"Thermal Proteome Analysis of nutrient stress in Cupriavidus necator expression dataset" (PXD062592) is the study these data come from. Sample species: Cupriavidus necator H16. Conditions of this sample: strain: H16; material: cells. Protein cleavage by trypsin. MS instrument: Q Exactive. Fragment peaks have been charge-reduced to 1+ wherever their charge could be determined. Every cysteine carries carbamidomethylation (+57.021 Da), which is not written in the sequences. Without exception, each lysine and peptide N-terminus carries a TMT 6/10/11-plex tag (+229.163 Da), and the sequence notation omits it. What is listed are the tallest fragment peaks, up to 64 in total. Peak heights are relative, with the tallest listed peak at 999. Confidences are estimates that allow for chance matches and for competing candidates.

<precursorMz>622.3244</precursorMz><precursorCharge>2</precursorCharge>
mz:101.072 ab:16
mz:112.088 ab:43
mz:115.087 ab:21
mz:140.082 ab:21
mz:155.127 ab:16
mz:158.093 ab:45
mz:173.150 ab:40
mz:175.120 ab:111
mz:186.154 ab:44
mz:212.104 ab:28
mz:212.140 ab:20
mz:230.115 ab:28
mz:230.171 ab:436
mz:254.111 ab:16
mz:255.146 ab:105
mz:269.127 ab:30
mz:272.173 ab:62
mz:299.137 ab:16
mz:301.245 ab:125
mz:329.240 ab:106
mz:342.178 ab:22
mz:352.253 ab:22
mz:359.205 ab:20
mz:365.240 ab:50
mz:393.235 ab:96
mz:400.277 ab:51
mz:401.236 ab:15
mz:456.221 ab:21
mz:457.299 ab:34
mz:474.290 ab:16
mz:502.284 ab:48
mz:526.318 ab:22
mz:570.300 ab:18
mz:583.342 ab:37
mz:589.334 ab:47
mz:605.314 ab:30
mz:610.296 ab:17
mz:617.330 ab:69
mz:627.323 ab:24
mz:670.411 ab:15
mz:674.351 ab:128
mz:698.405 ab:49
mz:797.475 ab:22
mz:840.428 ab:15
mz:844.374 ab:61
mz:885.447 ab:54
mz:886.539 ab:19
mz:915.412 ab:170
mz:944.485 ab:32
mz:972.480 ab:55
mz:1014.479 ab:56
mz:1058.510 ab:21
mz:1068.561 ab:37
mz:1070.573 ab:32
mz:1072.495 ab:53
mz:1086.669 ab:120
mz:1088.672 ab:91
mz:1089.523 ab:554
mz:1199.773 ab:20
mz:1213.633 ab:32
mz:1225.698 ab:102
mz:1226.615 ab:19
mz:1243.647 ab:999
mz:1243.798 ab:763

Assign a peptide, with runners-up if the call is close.
VAGCGPNSPR
ID confidence: 0.99
Competing matches: none

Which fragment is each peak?
mz,ion
175.120,y1+ +R
272.173,y2+ +P
359.205,y3+ +S
570.300,y5+ +PN
627.323,y6+ +G
844.374,y8+ +GC
915.412,y9+ +A
329.240,b1+ +V
400.277,b2+ +A
457.299,b3+ +G
617.330,b4+ +C
674.351,b5+ +G
885.447,b7+ +PN
972.480,b8+ +S
158.093,y1-NH3+
255.146,y2-NH3+
342.178,y3-NH3+
456.221,y4-NH3+
610.296,y6-NH3+
301.245,a1+
589.334,a4+
944.485,a8+
1243.647,precursor+
269.127,GPN internal
299.137,PNS internal
112.088,imm R-NH3
230.171,whole tag

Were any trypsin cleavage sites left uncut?
No, none.

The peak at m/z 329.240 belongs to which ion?
At m/z 329.240: b1+, corresponding to the first residue (V), charge 1+.

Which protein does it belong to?
Acetoacetyl-CoA reductase (phaB, P14697), residues 31 to 40.

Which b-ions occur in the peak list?
b1, b2, b3, b4, b5, b7 and b8.